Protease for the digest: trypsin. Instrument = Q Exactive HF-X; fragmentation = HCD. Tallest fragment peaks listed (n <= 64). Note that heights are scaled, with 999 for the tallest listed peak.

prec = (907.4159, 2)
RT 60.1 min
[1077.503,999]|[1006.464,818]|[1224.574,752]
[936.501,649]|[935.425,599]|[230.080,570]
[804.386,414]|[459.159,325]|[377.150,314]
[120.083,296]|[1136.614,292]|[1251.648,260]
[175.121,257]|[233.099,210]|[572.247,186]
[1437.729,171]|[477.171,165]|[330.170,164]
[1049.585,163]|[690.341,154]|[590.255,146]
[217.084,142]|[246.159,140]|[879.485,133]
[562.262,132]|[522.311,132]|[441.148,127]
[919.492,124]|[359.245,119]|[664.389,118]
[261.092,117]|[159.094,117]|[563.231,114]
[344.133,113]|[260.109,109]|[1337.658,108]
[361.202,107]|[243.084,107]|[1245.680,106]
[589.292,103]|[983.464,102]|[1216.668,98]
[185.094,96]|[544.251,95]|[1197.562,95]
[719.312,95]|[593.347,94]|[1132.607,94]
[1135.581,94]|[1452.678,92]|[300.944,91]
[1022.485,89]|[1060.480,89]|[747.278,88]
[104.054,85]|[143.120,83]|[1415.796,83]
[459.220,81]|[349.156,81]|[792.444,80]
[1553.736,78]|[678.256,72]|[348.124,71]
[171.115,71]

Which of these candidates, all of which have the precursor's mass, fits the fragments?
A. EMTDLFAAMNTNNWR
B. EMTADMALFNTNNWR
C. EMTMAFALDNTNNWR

Select A (EMTDLFAAMNTNNWR). Matched b and y fragment ions: 15 for A, 9 for B and 8 for C.

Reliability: almost certain, 99%
Fragment matches:
175.121 y1
361.202 y2
589.292 y4
690.341 y5
804.386 y6
935.425 y7
1006.464 y8
1077.503 y9
1224.574 y10
1337.658 y11
1452.678 y12
1553.736 y13
261.092 b2
477.171 b4
590.255 b5
1060.480 y9-NH3
243.084 b2-H2O
344.133 b3-H2O
459.159 b4-H2O
572.247 b5-H2O
719.312 b6-H2O
233.099 a2
562.262 a5
217.084 internal TD
330.170 internal TDL
348.124 internal MTD
104.054 Imm-M
120.083 Imm-F
159.094 Imm-W